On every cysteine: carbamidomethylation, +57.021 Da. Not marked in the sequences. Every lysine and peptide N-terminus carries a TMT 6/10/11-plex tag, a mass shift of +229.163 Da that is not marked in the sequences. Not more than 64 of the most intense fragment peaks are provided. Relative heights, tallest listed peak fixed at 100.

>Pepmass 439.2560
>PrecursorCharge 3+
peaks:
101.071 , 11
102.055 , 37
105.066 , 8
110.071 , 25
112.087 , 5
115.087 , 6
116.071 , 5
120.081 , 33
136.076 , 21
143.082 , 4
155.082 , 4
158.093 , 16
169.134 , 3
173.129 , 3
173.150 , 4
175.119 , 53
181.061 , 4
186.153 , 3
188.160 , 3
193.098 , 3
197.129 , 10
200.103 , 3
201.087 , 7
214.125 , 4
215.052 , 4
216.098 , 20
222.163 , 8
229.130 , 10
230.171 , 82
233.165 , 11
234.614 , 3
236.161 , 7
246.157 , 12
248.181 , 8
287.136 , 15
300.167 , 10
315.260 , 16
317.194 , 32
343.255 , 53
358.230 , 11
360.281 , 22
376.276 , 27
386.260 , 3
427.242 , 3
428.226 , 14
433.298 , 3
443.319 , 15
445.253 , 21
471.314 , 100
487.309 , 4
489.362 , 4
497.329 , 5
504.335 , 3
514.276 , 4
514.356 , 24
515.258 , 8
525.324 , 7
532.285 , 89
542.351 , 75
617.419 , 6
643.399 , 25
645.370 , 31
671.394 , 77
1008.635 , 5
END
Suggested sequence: LQAEISQAAR
Probability correct: 0.99
Could also be: nothing close
PTMs: only the fixed ones; Calculated monoisotopic mass: 1314.7459 Da; Intensity explained: 77%; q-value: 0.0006; Taxon: Homo sapiens; Observed mass: 1314.746 Da
Explained peaks: 471.314 b2+ | 532.285 y5+ | 230.171 intact tag | 671.394 b4+ | 542.351 b3+ | 343.255 b1+ | 175.119 y1+ | 102.055 E immonium | 317.194 y3+ | 645.370 y6+ | 643.399 a4+ | 514.356 a3+ | 445.253 y4+ | 216.098 int SQ | 158.093 y1-NH3+ | 315.260 a1+ | 443.319 a2+ | 287.136 int SQA | 428.226 y4-NH3+ | 246.157 y2+ | 101.071 Q immonium | 229.130 y2-NH3+ | 300.167 y3-NH3+ | 515.258 y5-NH3+ | 201.087 int AE | 525.324 b3-NH3+ | 115.087 int AA-CO | 112.087 R-NH3 immonium | 143.082 int AA | 514.276 y5-H2O+ | 200.103 int QA | 427.242 y4-H2O+

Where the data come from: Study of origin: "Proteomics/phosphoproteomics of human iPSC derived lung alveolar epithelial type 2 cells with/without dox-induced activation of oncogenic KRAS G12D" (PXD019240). The sample under study is from Homo sapiens. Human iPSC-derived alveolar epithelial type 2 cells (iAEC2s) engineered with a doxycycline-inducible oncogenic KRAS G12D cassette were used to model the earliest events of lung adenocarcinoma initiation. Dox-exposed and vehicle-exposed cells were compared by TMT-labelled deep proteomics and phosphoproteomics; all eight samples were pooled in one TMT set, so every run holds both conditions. Sample details: strain: iPSC line with NKX2-1 GFP and SFTPC tdTomato reporters; material: iPSC-derived alveolar epithelial type 2 cells; genotype: doxycycline-inducible KRAS G12D in AAVS1; extract: whole proteome; tmt mix: doxycycline vs vehicle. The peptides result from digestion with trypsin. Tandem mass spectra were obtained on Q Exactive HF-X. Fragments with a clear isotope pattern were recalculated as singly charged ions.